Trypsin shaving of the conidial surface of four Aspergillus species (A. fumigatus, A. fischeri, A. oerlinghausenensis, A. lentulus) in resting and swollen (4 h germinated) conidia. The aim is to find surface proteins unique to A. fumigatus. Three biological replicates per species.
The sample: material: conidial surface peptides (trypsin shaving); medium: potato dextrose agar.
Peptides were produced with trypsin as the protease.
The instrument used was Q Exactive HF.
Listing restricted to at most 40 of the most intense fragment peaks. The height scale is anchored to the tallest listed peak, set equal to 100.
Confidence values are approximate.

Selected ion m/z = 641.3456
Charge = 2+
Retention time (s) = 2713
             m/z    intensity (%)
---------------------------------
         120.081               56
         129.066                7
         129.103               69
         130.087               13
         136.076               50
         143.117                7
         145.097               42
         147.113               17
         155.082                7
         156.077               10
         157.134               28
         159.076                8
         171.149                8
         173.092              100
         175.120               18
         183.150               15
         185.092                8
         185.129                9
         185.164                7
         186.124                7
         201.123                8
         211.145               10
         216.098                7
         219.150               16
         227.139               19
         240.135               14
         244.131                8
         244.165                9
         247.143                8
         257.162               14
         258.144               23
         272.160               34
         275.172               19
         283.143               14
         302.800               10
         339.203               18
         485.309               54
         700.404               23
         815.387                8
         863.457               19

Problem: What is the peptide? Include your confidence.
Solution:
* TAVFYGGTPIQK 99%

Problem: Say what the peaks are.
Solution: 120.081: imm. F | 129.103: y1-H2O | 130.087: y1-NH3 | 136.076: imm. Y | 145.097: a2 | 147.113: y1 | 155.082: b2-H2O | 159.076: int GT | 173.092: b2 | 183.150: int PI-CO | 211.145: int PI | 216.098: int GGT | 219.150: int VF-CO | 244.165: a3 | 247.143: int VF | 257.162: y2-H2O | 258.144: y2-NH3 | 272.160: b3 | 275.172: y2 | 339.203: int PIQ | 485.309: y4 | 700.404: y7 | 863.457: y8

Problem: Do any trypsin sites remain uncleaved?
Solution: No.

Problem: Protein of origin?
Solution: ATP-dependent RNA helicase sub2 (sub2, Q4WCW2, Aspergillus fumigatus), residues 158 to 169 (shared; other genes: 5).

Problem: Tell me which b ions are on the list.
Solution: b2 and b3.